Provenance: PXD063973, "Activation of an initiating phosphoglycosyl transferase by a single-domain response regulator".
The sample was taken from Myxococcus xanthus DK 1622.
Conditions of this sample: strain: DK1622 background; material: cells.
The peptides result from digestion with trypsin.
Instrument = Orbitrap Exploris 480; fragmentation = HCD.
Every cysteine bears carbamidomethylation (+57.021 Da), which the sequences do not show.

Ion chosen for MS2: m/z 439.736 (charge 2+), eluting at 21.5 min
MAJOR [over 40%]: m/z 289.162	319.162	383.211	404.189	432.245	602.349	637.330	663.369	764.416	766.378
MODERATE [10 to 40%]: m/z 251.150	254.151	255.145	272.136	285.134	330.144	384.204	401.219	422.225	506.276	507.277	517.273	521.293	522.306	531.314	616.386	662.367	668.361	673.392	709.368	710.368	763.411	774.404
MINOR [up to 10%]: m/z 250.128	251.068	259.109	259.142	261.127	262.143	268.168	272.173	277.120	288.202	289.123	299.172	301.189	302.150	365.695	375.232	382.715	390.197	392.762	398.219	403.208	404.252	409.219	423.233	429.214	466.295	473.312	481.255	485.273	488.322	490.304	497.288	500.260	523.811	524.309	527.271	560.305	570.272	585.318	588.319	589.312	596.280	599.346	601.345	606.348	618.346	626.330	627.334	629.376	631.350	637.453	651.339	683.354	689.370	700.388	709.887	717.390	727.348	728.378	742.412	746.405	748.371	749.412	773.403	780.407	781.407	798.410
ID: EFAVLGDK - confident, 99%
PTMs: none
Calculated mass: 877.4545 Da
Explained intensity: 16%
Protein: TIGR02265 family protein (MXAN_5830, Q1D056)
Protein positions: 137-144
Taxon: Myxococcus xanthus
Measured neutral mass: 877.457 Da
Order taken from the database: D7-K8
Identified fragments: 432.245 [y4]; 602.349 [y6]; 319.162 [y3]; 531.314 [y5]; 330.144 [b3-H2O]; 560.305 [b5]; 749.412 [y7]; 262.143 [y2]; 277.120 [b2]; 429.214 [b4-H2O]; 259.109 [b2-H2O]; 585.318 [y6-NH3]
Likely co-fragmented peptide: VFHIETALNNR [z=3] - 289.162 [y2]; 384.204 [b3]; 403.208 [y3]; 497.288 [b4]; 626.330 [b5]; 798.410 [b7]